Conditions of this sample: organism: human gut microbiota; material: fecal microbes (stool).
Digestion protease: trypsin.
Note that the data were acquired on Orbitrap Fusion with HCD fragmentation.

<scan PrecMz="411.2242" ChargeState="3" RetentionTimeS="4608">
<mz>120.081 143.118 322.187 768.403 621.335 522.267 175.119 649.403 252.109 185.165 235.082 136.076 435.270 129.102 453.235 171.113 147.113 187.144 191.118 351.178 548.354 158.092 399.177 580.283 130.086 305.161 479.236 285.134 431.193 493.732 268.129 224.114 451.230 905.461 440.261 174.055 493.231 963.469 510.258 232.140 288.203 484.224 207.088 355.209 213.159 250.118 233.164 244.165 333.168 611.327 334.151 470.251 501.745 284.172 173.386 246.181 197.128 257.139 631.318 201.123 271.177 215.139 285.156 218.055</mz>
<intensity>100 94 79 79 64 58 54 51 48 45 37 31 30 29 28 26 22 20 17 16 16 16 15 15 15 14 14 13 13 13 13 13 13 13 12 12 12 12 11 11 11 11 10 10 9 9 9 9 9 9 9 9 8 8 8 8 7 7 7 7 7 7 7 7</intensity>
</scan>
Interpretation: LVNHFVAEFR (0.99)
Modified residues: none
Elemental formula: C58H86N16O14
Share of listed intensity explained: 60%
Bond coverage: 8 of 9
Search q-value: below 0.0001
Fragment matches: immonium F at 120.081, internal-VA-CO at 143.118, y2 at 322.187, y6 at 768.403, y5 at 621.335, y4 at 522.267, y1 at 175.119, internal-NH at 252.109, a2 at 185.165, y7++ at 453.235, internal-VA at 171.113, internal-VNH at 351.178, y1-NH3 at 158.092, internal-NHF at 399.177, y2-NH3 at 305.161, internal-HF at 285.134, internal-NH-CO at 224.114, y3 at 451.230, y7 at 905.461, y8++ at 510.258, b2 at 213.159, b5 at 611.327, y8-NH3++ at 501.745, internal-HF-CO at 257.139